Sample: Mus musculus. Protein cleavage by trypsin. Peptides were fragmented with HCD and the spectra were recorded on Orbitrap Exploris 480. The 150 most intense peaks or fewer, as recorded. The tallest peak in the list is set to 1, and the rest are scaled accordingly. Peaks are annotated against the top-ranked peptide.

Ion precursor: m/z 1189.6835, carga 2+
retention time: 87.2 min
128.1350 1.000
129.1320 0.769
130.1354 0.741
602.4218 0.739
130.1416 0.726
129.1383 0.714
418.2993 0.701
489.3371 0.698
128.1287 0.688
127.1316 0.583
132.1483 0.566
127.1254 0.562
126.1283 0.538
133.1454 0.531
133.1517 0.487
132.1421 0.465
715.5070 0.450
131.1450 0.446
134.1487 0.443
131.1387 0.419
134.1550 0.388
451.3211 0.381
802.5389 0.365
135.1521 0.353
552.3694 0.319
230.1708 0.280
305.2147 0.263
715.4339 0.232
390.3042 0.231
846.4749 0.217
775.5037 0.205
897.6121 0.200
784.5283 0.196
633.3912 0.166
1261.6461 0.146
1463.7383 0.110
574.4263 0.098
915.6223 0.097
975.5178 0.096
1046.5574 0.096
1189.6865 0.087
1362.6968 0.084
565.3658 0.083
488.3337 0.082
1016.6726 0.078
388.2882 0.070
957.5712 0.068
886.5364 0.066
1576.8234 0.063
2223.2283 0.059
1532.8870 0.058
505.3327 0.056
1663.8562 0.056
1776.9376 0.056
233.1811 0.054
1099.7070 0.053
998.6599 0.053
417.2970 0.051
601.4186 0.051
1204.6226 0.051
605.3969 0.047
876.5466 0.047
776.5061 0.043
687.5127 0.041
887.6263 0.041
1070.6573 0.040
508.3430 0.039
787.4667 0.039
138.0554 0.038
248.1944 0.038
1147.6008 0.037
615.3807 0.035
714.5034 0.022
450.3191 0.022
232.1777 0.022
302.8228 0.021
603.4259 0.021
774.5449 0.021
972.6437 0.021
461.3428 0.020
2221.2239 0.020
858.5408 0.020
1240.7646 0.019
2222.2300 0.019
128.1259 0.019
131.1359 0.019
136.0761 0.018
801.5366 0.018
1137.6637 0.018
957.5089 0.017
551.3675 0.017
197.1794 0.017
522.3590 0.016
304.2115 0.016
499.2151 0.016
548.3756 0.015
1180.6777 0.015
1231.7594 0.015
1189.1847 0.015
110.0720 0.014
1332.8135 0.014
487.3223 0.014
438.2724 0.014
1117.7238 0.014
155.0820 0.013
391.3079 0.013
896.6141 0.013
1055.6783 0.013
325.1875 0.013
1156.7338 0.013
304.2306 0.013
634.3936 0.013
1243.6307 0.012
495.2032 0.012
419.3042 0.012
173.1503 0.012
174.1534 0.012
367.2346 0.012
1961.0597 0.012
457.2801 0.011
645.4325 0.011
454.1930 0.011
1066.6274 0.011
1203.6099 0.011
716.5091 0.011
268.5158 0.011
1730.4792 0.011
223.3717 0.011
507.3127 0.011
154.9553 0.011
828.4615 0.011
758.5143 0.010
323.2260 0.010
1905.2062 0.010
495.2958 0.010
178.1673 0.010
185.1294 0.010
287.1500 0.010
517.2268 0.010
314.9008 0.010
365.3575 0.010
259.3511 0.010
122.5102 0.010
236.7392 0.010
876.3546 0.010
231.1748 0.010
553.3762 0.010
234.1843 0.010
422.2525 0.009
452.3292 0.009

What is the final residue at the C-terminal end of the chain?
K = lysine.

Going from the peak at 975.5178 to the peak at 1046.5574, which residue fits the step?
Observed 71.0396, residue mass 71.0371, matched to alanine (A).

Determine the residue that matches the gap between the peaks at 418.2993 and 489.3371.
Spacing 71.0378 -> alanine (A), residue mass 71.0371.

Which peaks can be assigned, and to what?
451.3211 [y1], 552.3694 [y2], 715.4339 [y3], 846.4749 [y4], 975.5178 [y5], 1046.5574 [y6], 1147.6008 [y7], 1204.6226 [y8], 1261.6461 [y9], 1362.6968 [y10], 1463.7383 [y11], 1576.8234 [y12], 1663.8562 [y13], 1776.9376 [y14], 1961.0597 [y16], 418.2993 [b1], 489.3371 [b2], 602.4218 [b3], 715.5070 [b4], 802.5389 [b5], 915.6223 [b6], 1016.6726 [b7], 1117.7238 [b8], 1231.7594 [b10], 1332.8135 [b11], 1532.8870 [b13], 828.4615 [y4-H2O], 957.5089 [y5-H2O], 1243.6307 [y9-H2O], 784.5283 [b5-H2O], 897.6121 [b6-H2O], 998.6599 [b7-H2O], 1099.7070 [b8-H2O], 1156.7338 [b9-H2O], 390.3042 [a1], 461.3428 [a2], 574.4263 [a3], 687.5127 [a4], 774.5449 [a5], 887.6263 [a6], 1180.6777 [p-H2O(2+)], 1189.6865 [p(2+)], 185.1294 [int AL], 136.0761 [immonium Y], 305.2147 [whole tag], 126.1283 [tag reporter], 127.1254 [tag reporter], 127.1316 [tag reporter], 128.1259 [tag reporter], 128.1287 [tag reporter], 128.1350 [tag reporter], 129.1320 [tag reporter], 129.1383 [tag reporter], 130.1354 [tag reporter], 130.1416 [tag reporter], 131.1359 [tag reporter], 131.1387 [tag reporter], 131.1450 [tag reporter], 132.1421 [tag reporter], 132.1483 [tag reporter], 133.1454 [tag reporter], 133.1517 [tag reporter], 134.1487 [tag reporter], 134.1550 [tag reporter], 135.1521 [tag reporter], 391.3079 [a1 iso1], 419.3042 [b1 iso1], 553.3762 [y2 iso1], 603.4259 [b3 iso1], 716.5091 [b4 iso1]

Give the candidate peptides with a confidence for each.
[TMTpro]-LALLSLTTGGTAEMYTK[TMTpro] - almost certain, 99%

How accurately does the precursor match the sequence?
The expected m/z is 1189.6785, making the error +4.2 ppm.

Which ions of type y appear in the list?
y1, y2, y3, y4, y5, y6, y7, y8, y9, y10, y11, y12, y13, y14 and y16.

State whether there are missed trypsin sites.
There are none.